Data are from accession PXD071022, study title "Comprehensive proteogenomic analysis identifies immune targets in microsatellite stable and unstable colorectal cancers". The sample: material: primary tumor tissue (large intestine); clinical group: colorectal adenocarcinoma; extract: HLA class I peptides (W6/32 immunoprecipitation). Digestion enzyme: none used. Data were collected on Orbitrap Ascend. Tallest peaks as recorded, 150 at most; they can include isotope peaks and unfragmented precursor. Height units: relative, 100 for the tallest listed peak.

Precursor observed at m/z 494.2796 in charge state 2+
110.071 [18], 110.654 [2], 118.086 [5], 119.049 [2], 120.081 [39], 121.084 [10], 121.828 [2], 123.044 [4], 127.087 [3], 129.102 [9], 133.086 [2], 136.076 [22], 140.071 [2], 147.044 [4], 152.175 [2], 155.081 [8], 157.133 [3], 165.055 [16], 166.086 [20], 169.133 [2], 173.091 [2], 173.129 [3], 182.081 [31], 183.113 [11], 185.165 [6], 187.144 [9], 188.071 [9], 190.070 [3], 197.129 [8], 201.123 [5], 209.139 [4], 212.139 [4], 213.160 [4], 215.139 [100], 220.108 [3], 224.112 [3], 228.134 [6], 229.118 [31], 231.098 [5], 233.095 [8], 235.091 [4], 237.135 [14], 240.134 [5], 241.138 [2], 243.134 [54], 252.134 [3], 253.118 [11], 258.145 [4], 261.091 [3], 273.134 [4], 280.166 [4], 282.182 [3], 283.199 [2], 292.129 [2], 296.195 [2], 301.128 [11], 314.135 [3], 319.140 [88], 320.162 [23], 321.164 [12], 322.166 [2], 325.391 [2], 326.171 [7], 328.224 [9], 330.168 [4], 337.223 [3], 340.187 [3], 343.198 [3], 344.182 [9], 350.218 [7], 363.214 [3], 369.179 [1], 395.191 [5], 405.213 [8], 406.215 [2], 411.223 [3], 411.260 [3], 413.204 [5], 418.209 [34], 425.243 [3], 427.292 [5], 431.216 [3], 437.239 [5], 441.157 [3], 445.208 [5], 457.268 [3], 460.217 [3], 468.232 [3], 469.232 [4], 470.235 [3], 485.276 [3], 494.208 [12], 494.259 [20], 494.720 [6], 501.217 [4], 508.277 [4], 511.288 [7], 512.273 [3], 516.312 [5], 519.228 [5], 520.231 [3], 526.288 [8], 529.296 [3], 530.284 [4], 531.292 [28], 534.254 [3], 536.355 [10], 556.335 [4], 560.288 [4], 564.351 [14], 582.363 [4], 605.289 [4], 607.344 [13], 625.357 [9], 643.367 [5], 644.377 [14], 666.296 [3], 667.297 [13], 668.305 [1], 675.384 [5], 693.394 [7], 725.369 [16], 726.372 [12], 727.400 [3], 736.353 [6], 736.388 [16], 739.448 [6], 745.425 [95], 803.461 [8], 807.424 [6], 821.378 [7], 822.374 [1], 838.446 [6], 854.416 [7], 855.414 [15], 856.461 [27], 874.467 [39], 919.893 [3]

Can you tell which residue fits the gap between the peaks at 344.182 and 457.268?
The spacing comes out at 113.086. That corresponds to leucine or isoleucine (L/I), residue mass 113.084.

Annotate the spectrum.
182.081 -> y1, 319.140 -> y2, 418.209 -> y3, 531.292 -> y4, 644.377 -> y5, 745.425 -> y6, 874.467 -> y7, 243.134 -> b2, 344.182 -> b3, 457.268 -> b4, 301.128 -> y2-18, 856.461 -> y7-18, 326.171 -> b3-18, 215.139 -> a2, 485.276 -> p-18^2, 185.165 -> IV-28 internal, 209.139 -> VH-28 internal, 213.160 -> IV internal, 231.098 -> ET internal, 237.135 -> VH internal, 328.224 -> TLI internal, 350.218 -> IVH internal, 427.292 -> TLIV internal, 110.071 -> immonium H, 136.076 -> immonium Y

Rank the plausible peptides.
IETLIVHY
Probability: 0.99

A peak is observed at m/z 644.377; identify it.
For m/z 644.377, the assignment is y5: the last 5 residues (LIVHY), charge 1+.

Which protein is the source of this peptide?
Rho GTPase-activating protein 45 (ARHGAP45, Q92619), residues 963 to 970.

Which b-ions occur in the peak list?
b2, b3 and b4.